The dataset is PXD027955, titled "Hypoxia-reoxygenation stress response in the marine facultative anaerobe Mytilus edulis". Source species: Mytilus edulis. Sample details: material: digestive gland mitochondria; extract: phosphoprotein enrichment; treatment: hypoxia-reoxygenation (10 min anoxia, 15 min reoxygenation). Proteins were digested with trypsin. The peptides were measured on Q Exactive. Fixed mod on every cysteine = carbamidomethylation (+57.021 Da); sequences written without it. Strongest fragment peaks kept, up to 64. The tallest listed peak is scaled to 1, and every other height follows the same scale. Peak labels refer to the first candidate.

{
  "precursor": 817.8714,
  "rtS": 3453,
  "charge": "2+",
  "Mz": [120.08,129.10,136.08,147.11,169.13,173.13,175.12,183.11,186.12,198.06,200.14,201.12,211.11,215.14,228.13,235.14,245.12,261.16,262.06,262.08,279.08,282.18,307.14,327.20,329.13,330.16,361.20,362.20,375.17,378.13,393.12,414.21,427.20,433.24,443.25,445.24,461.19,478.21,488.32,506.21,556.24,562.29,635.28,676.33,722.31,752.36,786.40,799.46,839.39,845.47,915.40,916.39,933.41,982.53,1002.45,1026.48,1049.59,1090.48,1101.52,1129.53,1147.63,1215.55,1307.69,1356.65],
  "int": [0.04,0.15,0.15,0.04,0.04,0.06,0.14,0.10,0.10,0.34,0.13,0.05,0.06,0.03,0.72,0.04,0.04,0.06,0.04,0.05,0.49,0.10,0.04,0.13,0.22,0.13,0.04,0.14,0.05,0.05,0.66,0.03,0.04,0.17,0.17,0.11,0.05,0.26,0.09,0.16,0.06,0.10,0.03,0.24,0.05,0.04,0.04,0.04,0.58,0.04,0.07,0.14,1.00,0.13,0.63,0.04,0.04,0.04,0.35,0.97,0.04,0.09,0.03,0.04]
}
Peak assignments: 147.11 [y1 +K] | 307.14 [y2 +C] | 635.28 [y5 +QEA] | 722.31 [y6 +S] | 933.41 [y8 +PN] | 1129.53 [y10 +PV] | 1356.65 [y12 +NI] | 752.36 [y13^2+ +M[Oxidation]] | 279.08 [b2 +MM[Oxidation]] | 393.12 [b3 +N] | 506.21 [b4 +I] | 129.10 [y1-H2O] | 915.40 [y8-H2O] | 329.13 [b3-CH4SO] | 478.21 [a4] | 375.17 [internal M[Oxidation]NI] | 427.20 [internal PNSQ] | 556.24 [internal PNSQE]
Suggested sequence: MM[Oxidation]NIPVPNSQEACK (0.80) / M[Oxidation]MNIPVPNSQEACK (0.20)
The fragments leave the site open.
Protein match: Dolichyl-diphosphooligosaccharide--protein glycosyltransferase subunit 2 (MEDL_56107, A0A8S3UP20)
Protein positions: 59-72
Protein's organism: Mytilus edulis
Measured neutral mass: 1633.728 Da